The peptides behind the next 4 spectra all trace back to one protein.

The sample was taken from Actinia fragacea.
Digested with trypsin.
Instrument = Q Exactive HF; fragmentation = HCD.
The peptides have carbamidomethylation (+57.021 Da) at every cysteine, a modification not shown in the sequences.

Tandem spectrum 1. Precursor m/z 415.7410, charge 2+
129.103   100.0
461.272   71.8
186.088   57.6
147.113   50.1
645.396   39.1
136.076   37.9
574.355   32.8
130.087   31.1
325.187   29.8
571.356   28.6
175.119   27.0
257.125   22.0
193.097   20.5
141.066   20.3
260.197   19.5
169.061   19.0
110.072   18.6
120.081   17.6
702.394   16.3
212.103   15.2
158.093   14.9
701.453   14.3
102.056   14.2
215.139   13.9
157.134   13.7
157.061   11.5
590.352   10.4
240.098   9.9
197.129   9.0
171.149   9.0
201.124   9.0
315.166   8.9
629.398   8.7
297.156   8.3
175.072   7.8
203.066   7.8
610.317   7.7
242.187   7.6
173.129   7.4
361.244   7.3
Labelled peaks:
129.103 y1-H2O
461.272 y5
186.088 b2
147.113 y1
645.396 y7
574.355 y6
130.087 y1-NH3
257.125 b3
260.197 y2
169.061 b2-NH3
158.093 a2
240.098 b3-NH3
201.124 internal SI
315.166 internal LGGS
242.187 y2-H2O
173.129 internal SI-CO
Match: ANALGGSIK
Confidence in the match: secure
Competing matches: none close

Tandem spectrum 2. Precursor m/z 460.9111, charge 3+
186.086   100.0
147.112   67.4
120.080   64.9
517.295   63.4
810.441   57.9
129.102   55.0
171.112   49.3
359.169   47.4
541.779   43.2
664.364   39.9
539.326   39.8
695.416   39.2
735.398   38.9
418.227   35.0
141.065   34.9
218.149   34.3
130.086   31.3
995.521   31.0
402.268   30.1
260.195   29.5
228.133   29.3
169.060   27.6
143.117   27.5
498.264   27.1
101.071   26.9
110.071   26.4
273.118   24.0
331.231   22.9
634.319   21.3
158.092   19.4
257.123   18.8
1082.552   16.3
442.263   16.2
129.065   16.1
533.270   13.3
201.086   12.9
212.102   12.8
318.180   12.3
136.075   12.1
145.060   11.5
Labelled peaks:
186.086 internal GQ
147.112 y1
810.441 y8
129.102 y1-H2O
171.112 b2
541.779 y11++
539.326 y5
695.416 y7
130.086 y1-NH3
995.521 y10
402.268 y4
260.195 y2
228.133 b3
143.117 a2
498.264 y10++
101.071 imm(Q)
110.071 imm(H)
273.118 internal SGQ
331.231 y3
634.319 y14++
158.092 internal GQ-CO
1082.552 y11
129.065 internal GA
533.270 y11-NH3++
145.060 internal SG
Match: LGGASGQDGVHAALK
Confidence in the match: secure
Competing matches: none close

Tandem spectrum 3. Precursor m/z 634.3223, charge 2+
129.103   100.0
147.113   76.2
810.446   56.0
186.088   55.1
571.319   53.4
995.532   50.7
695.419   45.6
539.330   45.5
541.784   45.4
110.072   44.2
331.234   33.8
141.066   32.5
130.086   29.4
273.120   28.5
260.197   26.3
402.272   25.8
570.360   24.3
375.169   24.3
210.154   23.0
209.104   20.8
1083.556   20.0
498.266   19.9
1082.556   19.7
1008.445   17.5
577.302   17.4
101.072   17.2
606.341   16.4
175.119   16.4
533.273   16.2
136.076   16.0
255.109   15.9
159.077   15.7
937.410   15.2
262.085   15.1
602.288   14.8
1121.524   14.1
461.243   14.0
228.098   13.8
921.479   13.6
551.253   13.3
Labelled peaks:
129.103 y1-H2O
147.113 y1
810.446 y8
186.088 b3
995.532 y10
695.419 y7
539.330 y5
541.784 y11++
110.072 imm(H)
331.234 y3
141.066 internal AS-H2O
130.086 y1-NH3
273.120 b4
260.197 y2
402.272 y4
209.104 internal HA
1083.556 y11 M+1
498.266 y10++
1082.556 y11
1008.445 b12
577.302 y12++
101.072 imm(Q)
533.273 y11-NH3++
255.109 b4-H2O
159.077 internal AS
937.410 b11
1121.524 b13
461.243 y9-NH3++
921.479 y9-NH3
Match: GGASGQDGVHAALK
Confidence in the match: secure
Competing matches: none close

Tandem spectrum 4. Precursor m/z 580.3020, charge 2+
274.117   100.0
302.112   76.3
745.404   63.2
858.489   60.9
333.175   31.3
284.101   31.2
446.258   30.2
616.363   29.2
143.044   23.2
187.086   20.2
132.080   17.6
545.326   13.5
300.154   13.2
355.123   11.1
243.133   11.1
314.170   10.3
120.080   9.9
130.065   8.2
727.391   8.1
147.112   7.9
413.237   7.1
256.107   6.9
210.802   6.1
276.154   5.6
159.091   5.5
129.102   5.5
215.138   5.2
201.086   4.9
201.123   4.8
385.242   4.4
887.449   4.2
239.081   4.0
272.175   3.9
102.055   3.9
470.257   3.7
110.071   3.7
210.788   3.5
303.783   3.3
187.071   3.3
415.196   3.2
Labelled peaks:
274.117 a2
302.112 b2
745.404 y7
858.489 y8
333.175 y3
284.101 b2-H2O
446.258 y4
616.363 y6
545.326 y5
300.154 internal EAV
243.133 internal IE
314.170 internal IEA
727.391 y7-H2O
147.112 y1
413.237 internal IEAV
276.154 y2
159.091 imm(W)
129.102 y1-H2O
215.138 internal IE-CO
201.086 internal EA
102.055 imm(E)
187.071 internal GE
415.196 b3
Match: DWIEAVLGEK
Confidence in the match: secure
Competing matches: none close

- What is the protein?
  Transgelin (LOC116290234, A0A6P8HBT5, Actinia tenebrosa).

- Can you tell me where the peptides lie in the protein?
  DWIEAVLGEK (32-41), LGGASGQDGVHAALK (43-57), GGASGQDGVHAALK (44-57), ANALGGSIK (66-74).

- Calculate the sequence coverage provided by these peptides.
  Sequence coverage: 34/195 residues, 17%.